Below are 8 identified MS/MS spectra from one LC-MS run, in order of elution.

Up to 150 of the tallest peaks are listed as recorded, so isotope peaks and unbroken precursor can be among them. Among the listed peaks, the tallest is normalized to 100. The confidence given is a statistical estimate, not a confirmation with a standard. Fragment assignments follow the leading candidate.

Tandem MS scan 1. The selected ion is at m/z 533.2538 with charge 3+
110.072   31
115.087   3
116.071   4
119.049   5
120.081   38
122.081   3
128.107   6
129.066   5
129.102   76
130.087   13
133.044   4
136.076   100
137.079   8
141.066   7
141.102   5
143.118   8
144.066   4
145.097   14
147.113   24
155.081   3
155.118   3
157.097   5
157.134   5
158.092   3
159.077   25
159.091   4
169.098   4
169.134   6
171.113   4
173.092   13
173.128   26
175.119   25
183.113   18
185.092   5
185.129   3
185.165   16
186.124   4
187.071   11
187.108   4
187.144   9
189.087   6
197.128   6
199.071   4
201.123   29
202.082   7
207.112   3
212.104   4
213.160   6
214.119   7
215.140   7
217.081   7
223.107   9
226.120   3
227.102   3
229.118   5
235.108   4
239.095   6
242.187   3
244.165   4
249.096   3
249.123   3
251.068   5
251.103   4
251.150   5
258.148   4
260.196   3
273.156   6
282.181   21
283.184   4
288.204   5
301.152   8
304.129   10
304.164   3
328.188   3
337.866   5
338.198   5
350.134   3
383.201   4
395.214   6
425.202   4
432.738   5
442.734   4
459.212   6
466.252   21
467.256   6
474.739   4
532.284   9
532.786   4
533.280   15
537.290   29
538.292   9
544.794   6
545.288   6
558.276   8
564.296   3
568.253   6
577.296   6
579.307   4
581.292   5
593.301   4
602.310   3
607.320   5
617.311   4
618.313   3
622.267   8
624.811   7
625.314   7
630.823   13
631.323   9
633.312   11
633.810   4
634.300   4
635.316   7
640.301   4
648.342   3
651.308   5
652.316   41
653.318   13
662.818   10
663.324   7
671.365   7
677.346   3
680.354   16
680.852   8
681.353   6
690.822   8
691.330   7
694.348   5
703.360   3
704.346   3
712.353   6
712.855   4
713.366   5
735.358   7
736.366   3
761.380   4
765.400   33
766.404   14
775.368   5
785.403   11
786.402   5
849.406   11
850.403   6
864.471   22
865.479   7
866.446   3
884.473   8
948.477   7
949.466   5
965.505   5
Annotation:
  110.072 imm(H)
  136.076 imm(Y)
  137.079 imm(Y) isotope
  158.092 y1-NH3+
  159.077 a2+
  175.119 y1+
  187.071 b2+
  202.082 internal SGG
  214.119 internal GGV
  301.152 internal SGGV
  350.134 b3+
  395.214 y3-CH4SO+
  425.202 y6++
  459.212 y3+
  474.739 y7++
  558.276 y4-CH4SO+
  581.292 y10++
  622.267 y4+
  624.811 y11++
  625.314 y11++ isotope
  671.365 y5-CH4SO+
  735.358 y5+
  736.366 y5+ isotope
  785.403 y6-CH4SO+
  786.402 y6-CH4SO+ isotope
  849.406 y6+
  850.403 y6+ isotope
  884.473 y7-CH4SO+
  948.477 y7+
Putative peptide: DAYSGGVVNLYHM[Oxidation]R, confident, 99%
PTMs: oxidation on M13; Chemical formula: C69H104N20O22S; Calculated monoisotopic mass: 1596.7355 Da; Precursor mass error: +2.6 ppm; Backbone bonds with an ion: 9 of 13

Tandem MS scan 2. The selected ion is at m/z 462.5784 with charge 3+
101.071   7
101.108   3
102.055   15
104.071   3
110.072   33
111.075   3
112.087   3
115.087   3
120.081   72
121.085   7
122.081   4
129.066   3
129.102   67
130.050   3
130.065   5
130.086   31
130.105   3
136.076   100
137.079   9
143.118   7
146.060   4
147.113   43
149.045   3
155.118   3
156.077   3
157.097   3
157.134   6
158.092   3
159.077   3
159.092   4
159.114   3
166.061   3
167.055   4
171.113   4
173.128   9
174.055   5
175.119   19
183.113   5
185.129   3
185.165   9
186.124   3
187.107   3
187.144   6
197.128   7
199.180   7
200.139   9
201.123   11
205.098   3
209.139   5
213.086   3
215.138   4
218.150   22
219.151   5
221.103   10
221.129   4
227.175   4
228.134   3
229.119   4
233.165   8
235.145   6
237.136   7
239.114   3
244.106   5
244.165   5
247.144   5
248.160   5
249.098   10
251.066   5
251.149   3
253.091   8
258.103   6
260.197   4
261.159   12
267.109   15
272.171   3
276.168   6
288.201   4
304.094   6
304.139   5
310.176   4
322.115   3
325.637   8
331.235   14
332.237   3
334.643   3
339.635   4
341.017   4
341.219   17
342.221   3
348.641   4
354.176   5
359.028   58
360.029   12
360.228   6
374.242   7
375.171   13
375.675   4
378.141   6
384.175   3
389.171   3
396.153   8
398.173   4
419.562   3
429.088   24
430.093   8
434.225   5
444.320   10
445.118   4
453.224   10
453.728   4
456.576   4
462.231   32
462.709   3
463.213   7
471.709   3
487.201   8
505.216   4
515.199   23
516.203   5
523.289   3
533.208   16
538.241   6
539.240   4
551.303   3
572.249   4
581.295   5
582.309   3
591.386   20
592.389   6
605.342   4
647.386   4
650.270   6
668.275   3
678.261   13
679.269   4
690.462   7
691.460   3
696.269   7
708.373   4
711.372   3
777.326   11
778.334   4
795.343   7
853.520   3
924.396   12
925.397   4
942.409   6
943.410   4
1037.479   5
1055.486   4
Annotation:
  101.108 imm(K)
  102.055 a1+
  110.072 imm(H)
  111.075 imm(H) isotope
  120.081 imm(F)
  121.085 imm(F) isotope
  129.102 y1-H2O+
  130.086 y1-NH3+
  136.076 imm(Y)
  137.079 imm(Y) isotope
  147.113 y1+
  157.134 internal LA-CO
  185.129 internal LA
  199.180 internal LL-CO
  200.139 y2-H2O+
  201.123 y2-NH3+
  218.150 y2+
  219.151 internal VF-CO
  227.175 internal LL
  233.165 internal FL-CO
  239.114 a2+
  247.144 internal VF
  249.098 b2-H2O+
  258.103 b4-H2O++
  261.159 internal FL
  267.109 b2+
  331.235 y3+
  332.237 y3+ isotope
  339.635 b5-H2O++
  348.641 b5++
  360.228 internal VFL
  374.242 internal FLL
  378.141 b3-H2O+
  389.171 b6-H2O++
  396.153 b3+
  398.173 b6++
  419.562 y10+++
  444.320 y4+
  456.576 precursor-H2O+++
  471.709 b7++
  505.216 a4+
  515.199 b4-H2O+
  516.203 b4-H2O+ isotope
  523.289 internal YVFL
  533.208 b4+
  551.303 y9-H2O++
  591.386 y5+
  592.389 y5+ isotope
  668.275 a5+
  678.261 b5-H2O+
  679.269 b5-H2O+ isotope
  690.462 y6+
  691.460 y6+ isotope
  696.269 b5+
  777.326 b6-H2O+
  778.334 b6-H2O+ isotope
  795.343 b6+
  853.520 y7+
  924.396 b7-H2O+
  925.397 b7-H2O+ isotope
  942.409 b7+
  943.410 b7+ isotope
  1037.479 b8-H2O+
  1055.486 b8+
Putative peptide: EHEHYVFLLAK, confident, 99%
PTMs: none; Chemical formula: C66H96N16O17; Calculated monoisotopic mass: 1384.7139 Da; Precursor mass error: -0.4 ppm; Backbone bonds with an ion: 10 of 10

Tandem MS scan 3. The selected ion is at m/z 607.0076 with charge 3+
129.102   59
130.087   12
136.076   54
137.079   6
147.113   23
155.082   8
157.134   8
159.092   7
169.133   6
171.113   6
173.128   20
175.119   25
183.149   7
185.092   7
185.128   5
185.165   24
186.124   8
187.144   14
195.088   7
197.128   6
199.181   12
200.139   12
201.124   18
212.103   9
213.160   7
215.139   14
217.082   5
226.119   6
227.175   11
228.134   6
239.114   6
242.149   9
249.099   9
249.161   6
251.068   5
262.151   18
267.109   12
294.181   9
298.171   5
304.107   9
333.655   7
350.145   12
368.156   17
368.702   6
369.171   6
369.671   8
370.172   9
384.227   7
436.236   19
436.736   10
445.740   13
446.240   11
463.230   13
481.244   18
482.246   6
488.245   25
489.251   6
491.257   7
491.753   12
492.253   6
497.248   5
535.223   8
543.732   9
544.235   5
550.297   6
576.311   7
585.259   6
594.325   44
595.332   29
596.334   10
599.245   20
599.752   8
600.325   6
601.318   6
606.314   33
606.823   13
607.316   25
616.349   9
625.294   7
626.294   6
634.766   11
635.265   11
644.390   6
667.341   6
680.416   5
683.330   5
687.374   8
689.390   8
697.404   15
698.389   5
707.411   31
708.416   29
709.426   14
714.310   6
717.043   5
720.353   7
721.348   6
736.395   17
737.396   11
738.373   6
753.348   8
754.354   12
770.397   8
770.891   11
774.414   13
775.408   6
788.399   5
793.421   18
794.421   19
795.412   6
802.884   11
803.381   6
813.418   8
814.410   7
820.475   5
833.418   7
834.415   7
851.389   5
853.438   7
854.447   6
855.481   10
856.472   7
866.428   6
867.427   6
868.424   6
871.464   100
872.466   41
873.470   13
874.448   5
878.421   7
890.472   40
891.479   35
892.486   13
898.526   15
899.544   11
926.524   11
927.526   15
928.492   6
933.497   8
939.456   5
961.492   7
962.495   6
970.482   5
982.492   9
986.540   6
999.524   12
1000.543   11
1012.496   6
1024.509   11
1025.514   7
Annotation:
  175.119 y1+
  239.114 a2+
  249.099 b2-H2O+
  262.151 y2+
  267.109 b2+
  350.145 b3-H2O+
  368.156 b3+
  384.227 internal PSAK
  436.236 y8++
  436.736 y8++ isotope
  463.230 b4-H2O+
  481.244 b4+
  482.246 b4+ isotope
  488.245 y4+
  489.251 y4+ isotope
  491.257 y9-H2O++
  491.753 y9-NH3++
  492.253 y9-NH3++ isotope
  576.311 b5-H2O+
  594.325 b5+
  595.332 b5+ isotope
  596.334 b5+ 2nd isotope
  616.349 y5+
  687.374 y6+
  689.390 b6-H2O+
  707.411 b6+
  774.414 y7+
  871.464 y8+
  872.466 y8+ isotope
  873.470 y8+ 2nd isotope
  982.492 y9-NH3+
  999.524 y9+
Putative peptide: [Acetyl]-SHTILLIQPSAKPESR, confident, 99%
PTMs: acetylation on the N-terminus; Chemical formula: C80H135N23O25; Calculated monoisotopic mass: 1817.9999 Da; Precursor mass error: +0.6 ppm; Backbone bonds with an ion: 13 of 15

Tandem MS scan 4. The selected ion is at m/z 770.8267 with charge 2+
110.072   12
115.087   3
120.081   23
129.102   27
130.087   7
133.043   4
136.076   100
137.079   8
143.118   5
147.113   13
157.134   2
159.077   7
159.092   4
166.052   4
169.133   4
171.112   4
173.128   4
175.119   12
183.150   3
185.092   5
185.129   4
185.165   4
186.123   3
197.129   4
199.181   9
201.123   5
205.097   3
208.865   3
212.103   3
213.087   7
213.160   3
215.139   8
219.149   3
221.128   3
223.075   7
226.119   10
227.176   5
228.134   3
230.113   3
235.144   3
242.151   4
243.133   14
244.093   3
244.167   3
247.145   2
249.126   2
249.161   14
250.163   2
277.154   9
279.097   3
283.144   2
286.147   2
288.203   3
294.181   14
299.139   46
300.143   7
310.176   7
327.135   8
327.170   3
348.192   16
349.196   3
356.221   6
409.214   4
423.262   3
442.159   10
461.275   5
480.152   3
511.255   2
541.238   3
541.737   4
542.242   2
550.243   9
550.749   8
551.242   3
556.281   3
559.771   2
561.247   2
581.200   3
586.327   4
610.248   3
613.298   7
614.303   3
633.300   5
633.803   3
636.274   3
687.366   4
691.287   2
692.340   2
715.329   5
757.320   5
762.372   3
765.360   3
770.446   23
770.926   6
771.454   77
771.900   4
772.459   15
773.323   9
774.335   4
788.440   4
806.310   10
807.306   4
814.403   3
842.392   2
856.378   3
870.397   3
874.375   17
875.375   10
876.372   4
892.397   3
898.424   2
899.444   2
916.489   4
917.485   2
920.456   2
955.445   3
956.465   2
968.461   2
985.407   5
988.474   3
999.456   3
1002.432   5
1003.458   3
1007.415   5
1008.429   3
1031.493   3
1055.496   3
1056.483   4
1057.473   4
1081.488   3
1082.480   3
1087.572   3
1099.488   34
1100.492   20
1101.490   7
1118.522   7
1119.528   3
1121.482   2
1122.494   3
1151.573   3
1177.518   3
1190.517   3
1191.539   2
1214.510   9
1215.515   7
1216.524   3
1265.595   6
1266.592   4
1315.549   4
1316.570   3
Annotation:
  120.081 imm(F)
  129.102 y1-H2O+
  130.087 y1-NH3+
  133.043 imm(C(cam))
  136.076 imm(Y)
  137.079 imm(Y) isotope
  147.113 y1+
  185.092 internal DP-CO
  205.097 internal GF
  212.103 internal QT-H2O
  213.087 internal DP
  226.119 internal PQ
  230.113 internal QT
  277.154 y2-NH3+
  279.097 internal YD
  294.181 y2+
  299.139 a2+
  300.143 a2+ isotope
  327.135 b2+
  409.214 y3+
  442.159 b3+
  480.152 internal C[Carbamidomethyl]GFD
  541.238 y9-H2O++
  541.737 y9-NH3++
  542.242 y9-NH3++ isotope
  550.243 y9++
  550.749 y9++ isotope
  556.281 y4+
  613.298 y5+
  614.303 y5+ isotope
  691.287 internal PQTC[Carbamidomethyl]GF
  773.323 y6+
  856.378 y7-H2O+
  874.375 y7+
  875.375 y7+ isotope
  876.372 y7+ 2nd isotope
  985.407 y8-NH3+
  1002.432 y8+
  1081.488 y9-H2O+
  1099.488 y9+
  1100.492 y9+ isotope
  1101.490 y9+ 2nd isotope
  1214.510 y10+
  1215.515 y10+ isotope
  1216.524 y10+ 2nd isotope
Putative peptide: YYDPQTC[Carbamidomethyl]GFDFK, confident, 99%
PTMs: carbamidomethylation on C7; Chemical formula: C71H93N15O22S; Calculated monoisotopic mass: 1539.6340 Da; Precursor mass error: +3.1 ppm; Backbone bonds with an ion: 10 of 11

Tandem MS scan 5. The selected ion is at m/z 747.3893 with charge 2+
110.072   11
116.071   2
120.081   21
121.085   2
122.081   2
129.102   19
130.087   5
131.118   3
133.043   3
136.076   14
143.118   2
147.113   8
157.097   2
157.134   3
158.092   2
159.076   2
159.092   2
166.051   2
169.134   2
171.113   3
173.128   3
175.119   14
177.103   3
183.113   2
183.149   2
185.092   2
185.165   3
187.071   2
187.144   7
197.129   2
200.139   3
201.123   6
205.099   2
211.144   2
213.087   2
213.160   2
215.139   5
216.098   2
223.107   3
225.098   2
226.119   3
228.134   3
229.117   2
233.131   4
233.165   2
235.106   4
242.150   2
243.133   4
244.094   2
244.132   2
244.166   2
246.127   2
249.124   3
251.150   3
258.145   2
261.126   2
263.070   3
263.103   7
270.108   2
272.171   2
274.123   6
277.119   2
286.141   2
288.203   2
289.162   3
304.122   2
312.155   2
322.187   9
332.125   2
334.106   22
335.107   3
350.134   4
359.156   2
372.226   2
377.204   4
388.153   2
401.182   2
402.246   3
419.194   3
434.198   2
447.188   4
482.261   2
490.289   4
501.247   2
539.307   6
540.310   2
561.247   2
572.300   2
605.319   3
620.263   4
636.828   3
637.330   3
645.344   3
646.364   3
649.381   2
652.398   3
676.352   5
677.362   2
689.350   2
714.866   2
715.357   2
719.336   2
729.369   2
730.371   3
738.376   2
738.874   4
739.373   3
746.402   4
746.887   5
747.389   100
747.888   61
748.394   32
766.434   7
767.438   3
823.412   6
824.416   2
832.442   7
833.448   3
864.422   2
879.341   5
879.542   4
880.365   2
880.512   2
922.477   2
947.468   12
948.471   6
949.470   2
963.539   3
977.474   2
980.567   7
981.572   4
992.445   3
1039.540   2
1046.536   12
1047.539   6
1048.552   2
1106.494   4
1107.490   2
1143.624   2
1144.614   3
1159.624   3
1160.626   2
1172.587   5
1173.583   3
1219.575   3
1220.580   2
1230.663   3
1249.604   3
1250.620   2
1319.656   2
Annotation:
  110.072 imm(H)
  120.081 imm(F)
  121.085 imm(F) isotope
  136.076 imm(Y)
  158.092 y1-NH3+
  175.119 y1+
  235.106 a2+
  263.103 b2+
  289.162 y2+
  332.125 b3-H2O+
  350.134 b3+
  402.246 y3+
  539.307 y4+
  540.310 y4+ isotope
  652.398 y5+
  738.376 precursor-NH3++
  738.874 precursor-NH3++ isotope
  739.373 precursor-NH3++ 2nd isotope
  746.887 precursor++
  747.389 precursor++ isotope
  747.888 precursor++ 2nd isotope
  748.394 precursor++ 3rd isotope
  766.434 y6+
  767.438 y6+ isotope
  963.539 y8-NH3+
  980.567 y8+
  981.572 y8+ isotope
  1143.624 y9+
  1230.663 y10+
Putative peptide: FDSYTLNLHLNR as its M+1 isotope, fairly confident, 90%
PTMs: none; Chemical formula: C67H101N19O20; Calculated monoisotopic mass: 1491.7470 Da; Backbone bonds with an ion: 9 of 11

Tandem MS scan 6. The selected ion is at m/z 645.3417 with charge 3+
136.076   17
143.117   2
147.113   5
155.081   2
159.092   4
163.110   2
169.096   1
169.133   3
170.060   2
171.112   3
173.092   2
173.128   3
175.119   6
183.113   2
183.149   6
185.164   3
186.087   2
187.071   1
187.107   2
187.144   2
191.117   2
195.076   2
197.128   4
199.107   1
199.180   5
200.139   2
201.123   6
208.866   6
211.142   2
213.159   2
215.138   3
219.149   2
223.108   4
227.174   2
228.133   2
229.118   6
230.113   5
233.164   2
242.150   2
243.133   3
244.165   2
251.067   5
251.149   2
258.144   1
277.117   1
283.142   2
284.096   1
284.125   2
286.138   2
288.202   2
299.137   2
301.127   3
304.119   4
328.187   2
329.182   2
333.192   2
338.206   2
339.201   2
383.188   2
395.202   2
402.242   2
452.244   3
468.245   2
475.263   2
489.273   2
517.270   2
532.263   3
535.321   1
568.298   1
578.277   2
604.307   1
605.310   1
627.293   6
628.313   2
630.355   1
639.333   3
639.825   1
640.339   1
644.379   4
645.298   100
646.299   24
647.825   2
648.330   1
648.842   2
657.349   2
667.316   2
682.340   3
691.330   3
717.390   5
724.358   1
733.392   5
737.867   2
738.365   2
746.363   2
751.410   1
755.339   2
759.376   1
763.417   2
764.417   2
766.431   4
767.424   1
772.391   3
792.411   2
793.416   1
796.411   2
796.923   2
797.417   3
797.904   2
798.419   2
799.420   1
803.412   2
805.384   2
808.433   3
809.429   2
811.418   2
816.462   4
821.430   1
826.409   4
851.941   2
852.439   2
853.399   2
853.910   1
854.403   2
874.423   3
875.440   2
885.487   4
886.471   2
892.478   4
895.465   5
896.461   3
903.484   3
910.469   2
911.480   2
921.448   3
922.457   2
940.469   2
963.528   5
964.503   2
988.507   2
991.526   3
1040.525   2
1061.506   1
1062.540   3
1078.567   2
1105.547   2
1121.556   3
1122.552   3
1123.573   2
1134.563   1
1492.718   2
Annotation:
  136.076 imm(Y)
  143.117 a2+
  147.113 y1+
  159.092 imm(W)
  171.112 b2+
  242.150 b3+
  329.182 b4+
  333.192 y2+
  475.263 y4+
  639.333 y12++
  657.349 b8+
  751.410 y6+
  759.376 y15-NH3++
  803.412 y16++
  808.433 y7+
  811.418 b10+
  895.465 y8+
  896.461 y8+ isotope
  940.469 b11+
  1123.573 y10+
Putative peptide: LGASATGVPGEVSGYLAAWK, confident, 99%
PTMs: none; Chemical formula: C88H136N22O27; Calculated monoisotopic mass: 1932.9945 Da; Precursor mass error: +4.5 ppm; Backbone bonds with an ion: 12 of 19

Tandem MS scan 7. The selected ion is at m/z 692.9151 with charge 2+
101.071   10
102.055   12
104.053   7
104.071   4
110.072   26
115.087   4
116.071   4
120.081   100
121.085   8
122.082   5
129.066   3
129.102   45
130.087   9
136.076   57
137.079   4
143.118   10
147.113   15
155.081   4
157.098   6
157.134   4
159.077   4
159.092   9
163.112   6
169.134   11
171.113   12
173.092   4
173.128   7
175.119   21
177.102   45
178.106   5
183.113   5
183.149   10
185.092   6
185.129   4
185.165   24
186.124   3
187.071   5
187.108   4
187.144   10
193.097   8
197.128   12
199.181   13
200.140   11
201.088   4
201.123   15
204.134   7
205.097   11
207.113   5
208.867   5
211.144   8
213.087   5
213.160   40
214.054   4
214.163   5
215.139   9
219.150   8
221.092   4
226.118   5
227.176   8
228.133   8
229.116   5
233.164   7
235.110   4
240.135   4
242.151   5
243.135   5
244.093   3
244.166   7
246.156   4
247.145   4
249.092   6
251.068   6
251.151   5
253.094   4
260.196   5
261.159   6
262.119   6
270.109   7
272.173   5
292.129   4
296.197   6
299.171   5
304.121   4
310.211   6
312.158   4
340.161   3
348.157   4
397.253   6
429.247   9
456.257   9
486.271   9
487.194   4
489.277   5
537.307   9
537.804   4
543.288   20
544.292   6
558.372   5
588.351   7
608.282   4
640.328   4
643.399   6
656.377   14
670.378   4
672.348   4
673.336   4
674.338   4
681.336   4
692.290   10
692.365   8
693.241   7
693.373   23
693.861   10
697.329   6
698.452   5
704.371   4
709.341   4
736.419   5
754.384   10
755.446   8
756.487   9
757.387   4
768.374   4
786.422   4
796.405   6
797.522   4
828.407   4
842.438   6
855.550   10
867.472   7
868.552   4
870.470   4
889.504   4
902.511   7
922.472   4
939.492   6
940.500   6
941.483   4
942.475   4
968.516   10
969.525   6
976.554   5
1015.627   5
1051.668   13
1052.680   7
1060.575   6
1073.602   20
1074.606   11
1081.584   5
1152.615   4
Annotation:
  104.053 imm(M)
  129.102 y1-H2O+
  130.087 y1-NH3+
  147.113 y1+
  185.165 a2+
  186.124 y2-H2O+
  187.108 y2-NH3+
  204.134 y2+
  213.160 b2+
  214.163 b2+ isotope
  537.307 y11++
  537.804 y11++ isotope
  976.554 y10+
  1073.602 y11+
  1074.606 y11+ isotope
Putative peptide: VLVPSTMVGAIIGK, fairly confident, 90%
PTMs: none; Chemical formula: C63H113N15O17S; Calculated monoisotopic mass: 1383.8160 Da; Precursor mass error: -0.2 ppm; Backbone bonds with an ion: 5 of 13

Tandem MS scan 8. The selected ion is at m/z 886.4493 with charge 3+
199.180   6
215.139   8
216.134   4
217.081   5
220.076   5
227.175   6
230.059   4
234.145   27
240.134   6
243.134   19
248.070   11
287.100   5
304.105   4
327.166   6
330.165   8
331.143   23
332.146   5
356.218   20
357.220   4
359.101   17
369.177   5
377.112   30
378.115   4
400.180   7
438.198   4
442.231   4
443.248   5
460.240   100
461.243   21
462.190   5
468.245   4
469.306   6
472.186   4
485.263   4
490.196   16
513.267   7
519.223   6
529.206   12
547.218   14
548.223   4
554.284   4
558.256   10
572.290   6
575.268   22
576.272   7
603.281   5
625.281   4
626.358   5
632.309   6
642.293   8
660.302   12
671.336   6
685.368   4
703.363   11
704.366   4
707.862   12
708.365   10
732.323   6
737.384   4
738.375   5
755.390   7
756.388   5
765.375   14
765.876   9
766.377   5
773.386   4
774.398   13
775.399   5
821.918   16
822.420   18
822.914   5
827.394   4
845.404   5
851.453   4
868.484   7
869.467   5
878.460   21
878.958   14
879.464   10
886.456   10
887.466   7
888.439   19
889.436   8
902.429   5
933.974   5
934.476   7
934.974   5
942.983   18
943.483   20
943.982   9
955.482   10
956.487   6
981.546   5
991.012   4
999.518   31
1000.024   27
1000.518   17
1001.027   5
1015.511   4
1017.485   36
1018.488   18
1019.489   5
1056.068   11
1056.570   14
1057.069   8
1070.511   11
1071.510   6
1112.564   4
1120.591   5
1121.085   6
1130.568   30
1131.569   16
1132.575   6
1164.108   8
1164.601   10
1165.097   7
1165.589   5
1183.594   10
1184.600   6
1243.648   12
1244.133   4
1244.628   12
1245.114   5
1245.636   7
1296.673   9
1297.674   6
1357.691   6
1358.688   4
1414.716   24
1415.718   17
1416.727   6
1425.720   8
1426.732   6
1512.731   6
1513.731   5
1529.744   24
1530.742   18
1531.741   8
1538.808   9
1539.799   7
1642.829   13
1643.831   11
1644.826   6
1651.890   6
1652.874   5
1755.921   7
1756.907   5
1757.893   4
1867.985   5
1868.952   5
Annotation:
  199.180 internal IL-CO
  215.139 internal EI-CO
  216.134 y2-H2O+
  217.081 internal SE
  220.076 internal C[Carbamidomethyl]S-CO
  227.175 internal IL
  230.059 internal C[Carbamidomethyl]S-H2O
  234.145 y2+
  243.134 internal EI
  248.070 internal C[Carbamidomethyl]S
  287.100 internal DGN
  330.165 internal SEI
  331.143 b3+
  332.146 b3+ isotope
  356.218 internal EIL
  357.220 internal EIL isotope
  359.101 internal C[Carbamidomethyl]SE-H2O
  377.112 internal C[Carbamidomethyl]SE
  378.115 internal C[Carbamidomethyl]SE isotope
  400.180 internal LDGN
  442.231 y4-H2O+
  443.248 internal SEIL
  460.240 y4+
  461.243 y4+ isotope
  469.306 internal ILEL
  485.263 internal EILE
  490.196 internal IC[Carbamidomethyl]SE
  519.223 a5+
  529.206 b5-H2O+
  547.218 b5+
  548.223 b5+ isotope
  575.268 y5+
  576.272 y5+ isotope
  632.309 a6+
  642.293 b6-H2O+
  660.302 b6+
  703.363 y6+
  704.366 y6+ isotope
  707.862 y13++
  708.365 y13++ isotope
  765.375 y14++
  765.876 y14++ isotope
  766.377 y14++ 2nd isotope
  773.386 b7+
  774.398 y7+
  775.399 y7+ isotope
  821.918 y15++
  822.420 y15++ isotope
  822.914 y15++ 2nd isotope
  878.460 y16++
  878.958 y16++ isotope
  879.464 y16++ 2nd isotope
  888.439 y8+
  889.436 y8+ isotope
  902.429 b8+
  933.974 y17-H2O++
  934.476 y17-NH3++
  934.974 y17-NH3++ isotope
  942.983 y17++
  943.483 y17++ isotope
  943.982 y17++ 2nd isotope
  991.012 y18-NH3++
  999.518 y18++
  1000.024 y18++ isotope
  1000.518 y18++ 2nd isotope
  1001.027 y18++ 3rd isotope
  1015.511 b9+
  1017.485 y9+
  1018.488 y9+ isotope
  1019.489 y9+ 2nd isotope
  1056.068 y19++
  1056.570 y19++ isotope
  1057.069 y19++ 2nd isotope
  1112.564 y10-H2O+
  1120.591 y20++
  1121.085 y20++ isotope
  1130.568 y10+
  1131.569 y10+ isotope
  1132.575 y10+ 2nd isotope
  1164.108 y21++
  1164.601 y21++ isotope
  1165.097 y21++ 2nd isotope
  1357.691 y12+
  1358.688 y12+ isotope
  1512.731 y14-NH3+
  1513.731 y14-NH3+ isotope
  1529.744 y14+
  1530.742 y14+ isotope
  1531.741 y14+ 2nd isotope
  1642.829 y15+
  1643.831 y15+ isotope
  1644.826 y15+ 2nd isotope
  1755.921 y16+
Putative peptide: GIC[Carbamidomethyl]SEILELLDGNLIENAKDPESK, confident, 99%
PTMs: carbamidomethylation on C3; Chemical formula: C113H189N29O42S; Calculated monoisotopic mass: 2656.3266 Da; Precursor mass error: -0.2 ppm; Backbone bonds with an ion: 18 of 23

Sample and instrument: Sampled organism(s): Pocillopora acuta. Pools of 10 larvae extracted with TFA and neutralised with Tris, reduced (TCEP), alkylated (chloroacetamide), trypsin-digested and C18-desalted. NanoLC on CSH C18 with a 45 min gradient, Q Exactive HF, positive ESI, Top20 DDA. Sample conditions: material: whole larvae (pool of 10); time: stage 4 settler. Digest: trypsin. The measurements used Q Exactive HF as the mass spectrometer and HCD for fragmentation.